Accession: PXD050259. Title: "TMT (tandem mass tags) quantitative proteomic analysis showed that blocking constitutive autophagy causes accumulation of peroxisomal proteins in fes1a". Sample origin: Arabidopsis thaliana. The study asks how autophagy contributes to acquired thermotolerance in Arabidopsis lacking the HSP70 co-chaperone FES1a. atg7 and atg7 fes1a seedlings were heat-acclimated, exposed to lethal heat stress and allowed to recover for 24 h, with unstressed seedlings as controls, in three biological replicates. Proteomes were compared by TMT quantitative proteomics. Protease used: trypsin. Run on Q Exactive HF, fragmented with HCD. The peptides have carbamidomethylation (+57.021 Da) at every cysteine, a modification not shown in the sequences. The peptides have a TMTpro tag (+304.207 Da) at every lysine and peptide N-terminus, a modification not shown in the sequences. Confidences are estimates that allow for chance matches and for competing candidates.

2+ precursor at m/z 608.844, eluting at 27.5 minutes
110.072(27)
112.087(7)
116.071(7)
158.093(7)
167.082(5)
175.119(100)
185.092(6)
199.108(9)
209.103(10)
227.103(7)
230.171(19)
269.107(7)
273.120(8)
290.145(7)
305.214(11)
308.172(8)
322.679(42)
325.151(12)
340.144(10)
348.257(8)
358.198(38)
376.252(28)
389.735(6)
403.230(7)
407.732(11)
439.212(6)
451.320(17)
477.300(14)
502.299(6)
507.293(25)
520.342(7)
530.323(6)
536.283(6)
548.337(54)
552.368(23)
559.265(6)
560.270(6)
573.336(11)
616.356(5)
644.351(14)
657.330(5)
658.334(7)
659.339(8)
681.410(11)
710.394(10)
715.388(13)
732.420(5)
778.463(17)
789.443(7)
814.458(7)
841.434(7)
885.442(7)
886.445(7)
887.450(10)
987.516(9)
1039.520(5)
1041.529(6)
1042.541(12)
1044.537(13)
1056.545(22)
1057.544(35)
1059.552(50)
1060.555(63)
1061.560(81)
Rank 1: AMHAVIDR - 99%
Chemical formula: C46[13C]7H90N14[15N]2O14S | Intensity explained: 37% | Backbone bonds with an ion: 7 of 7 | Taxon: Arabidopsis thaliana | Precursor neutral mass: 1215.673 Da
Labelled peaks:
mz,ion
110.072,immonium H
112.087,immonium R-NH3
158.093,y1-NH3
175.119,y1
273.120,y2-NH3
290.145,y2
305.214,cleaved tag
308.172,int. HAV
340.144,int. MHA
348.257,a1
358.198,b4^2
376.252,b1
403.230,y3
407.732,b5^2
439.212,int. MHAV
502.299,y4
507.293,b2
573.336,y5
616.356,a3
644.351,b3
710.394,y6
715.388,b4
814.458,b5
841.434,y7